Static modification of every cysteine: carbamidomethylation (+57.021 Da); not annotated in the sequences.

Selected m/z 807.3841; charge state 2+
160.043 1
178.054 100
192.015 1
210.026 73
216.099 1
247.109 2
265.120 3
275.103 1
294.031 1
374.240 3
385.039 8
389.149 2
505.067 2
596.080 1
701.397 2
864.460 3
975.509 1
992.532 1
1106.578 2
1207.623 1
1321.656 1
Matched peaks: 864.460: y7, 265.120: a2, 374.240: y3, 701.397: y6, 389.149: b3-H2O, 1106.578: y9, 1207.623: y10, 275.103: b2-H2O, 992.532: y8, 975.509: y8-NH3, 1321.656: y11
Candidates, best first:
  EYNTNQYNNVNIK (good)
Elemental formula: C69H104N20O25; Precursor error: +3.4 ppm; Matched intensity: 10%; Cleavages seen: 7 of 12; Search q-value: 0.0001; Observed mass: 1612.754 Da

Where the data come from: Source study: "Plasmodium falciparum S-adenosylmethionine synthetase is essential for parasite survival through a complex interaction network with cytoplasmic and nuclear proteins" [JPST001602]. Experimental condition: organism: Plasmodium falciparum; strain: NF54; extract: streptavidin pull-down of biotinylated proteins; method: nanoLC-MS/MS Orbitrap Exploris 480 DDA positive mode. Protease for the digest: trypsin. Fragmentation method: HCD.